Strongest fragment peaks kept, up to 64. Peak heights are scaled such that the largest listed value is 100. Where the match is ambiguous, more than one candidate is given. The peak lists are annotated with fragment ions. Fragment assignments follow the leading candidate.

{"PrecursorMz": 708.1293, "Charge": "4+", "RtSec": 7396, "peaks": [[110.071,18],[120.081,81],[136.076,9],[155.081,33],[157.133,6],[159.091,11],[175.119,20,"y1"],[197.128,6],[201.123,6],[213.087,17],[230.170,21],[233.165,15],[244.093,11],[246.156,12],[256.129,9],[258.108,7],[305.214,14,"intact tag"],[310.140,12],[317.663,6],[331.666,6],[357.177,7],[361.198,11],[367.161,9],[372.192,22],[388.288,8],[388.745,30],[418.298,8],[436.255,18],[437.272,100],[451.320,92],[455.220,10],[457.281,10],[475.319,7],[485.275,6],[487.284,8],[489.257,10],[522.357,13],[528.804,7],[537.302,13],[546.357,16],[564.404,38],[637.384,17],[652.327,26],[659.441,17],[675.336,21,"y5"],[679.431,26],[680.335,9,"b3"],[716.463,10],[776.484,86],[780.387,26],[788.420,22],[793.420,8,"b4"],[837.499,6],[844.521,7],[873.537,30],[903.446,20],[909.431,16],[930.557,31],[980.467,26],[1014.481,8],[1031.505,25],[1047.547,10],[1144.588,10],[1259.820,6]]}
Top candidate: (tmtpro)-C(cam)NTLISLIEK(tmtpro)ENMEIEER
Conf.: 60%
Probable second peptide in the scan: (tmtpro)-MTDQEAIQDLWQWR [z=3] - y2 361.20, y3 489.26, b2 537.30, b3 652.33, b4 780.39, y5 788.42, y6 903.45, b5 909.43, b6 980.47, y7 1031.51, y8 1144.59

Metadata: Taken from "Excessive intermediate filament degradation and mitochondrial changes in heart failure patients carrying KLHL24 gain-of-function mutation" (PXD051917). Source species: Homo sapiens. The peptides come from proteins digested with trypsin. The fragmentation method was HCD, and the measurements were made on Orbitrap Exploris 480.